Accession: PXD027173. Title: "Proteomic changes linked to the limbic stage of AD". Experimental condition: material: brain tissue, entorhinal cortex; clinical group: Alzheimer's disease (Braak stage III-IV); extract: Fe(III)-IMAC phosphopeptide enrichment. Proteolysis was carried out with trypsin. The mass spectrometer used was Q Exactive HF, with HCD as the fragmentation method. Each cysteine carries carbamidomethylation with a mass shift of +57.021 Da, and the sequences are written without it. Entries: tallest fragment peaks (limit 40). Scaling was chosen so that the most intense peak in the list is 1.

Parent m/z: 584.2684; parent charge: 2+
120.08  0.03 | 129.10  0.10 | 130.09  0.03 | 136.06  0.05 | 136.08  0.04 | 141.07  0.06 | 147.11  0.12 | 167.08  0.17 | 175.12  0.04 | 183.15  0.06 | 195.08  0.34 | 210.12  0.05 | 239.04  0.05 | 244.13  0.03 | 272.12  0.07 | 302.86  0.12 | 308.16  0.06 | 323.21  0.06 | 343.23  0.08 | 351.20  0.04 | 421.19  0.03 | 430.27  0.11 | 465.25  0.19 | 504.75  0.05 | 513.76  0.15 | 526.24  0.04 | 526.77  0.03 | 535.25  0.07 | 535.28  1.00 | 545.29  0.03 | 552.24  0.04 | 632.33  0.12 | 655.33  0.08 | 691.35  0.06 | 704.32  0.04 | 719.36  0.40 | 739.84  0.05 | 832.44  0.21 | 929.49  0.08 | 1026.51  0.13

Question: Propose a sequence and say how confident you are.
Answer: {"AS(+79.97)PLSSDSPVK": 0.99}

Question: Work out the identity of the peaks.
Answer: 535.28 parent-H3PO4 2+, 719.36 y7, 832.44 y8, 465.25 y9 2+, 632.33 y6, 147.11 y1, 430.27 y4, 129.10 y1-H2O, 929.49 y9, 343.23 y3, 141.07 b2-H3PO4, 239.04 b2, 351.20 b4-H3PO4, 545.29 y5, 130.09 y1-NH3

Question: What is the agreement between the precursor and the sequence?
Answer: Referenced to the computed m/z of 584.2683, the error is +0.2 ppm.

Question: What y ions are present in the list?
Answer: y1, y3, y4, y5, y6, y7, y8 and y9.

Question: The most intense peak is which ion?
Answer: m/z 535.28 is due to parent-H3PO4 2+, that is, the whole peptide after loss of phosphoric acid.

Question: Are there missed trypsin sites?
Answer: Count: 0.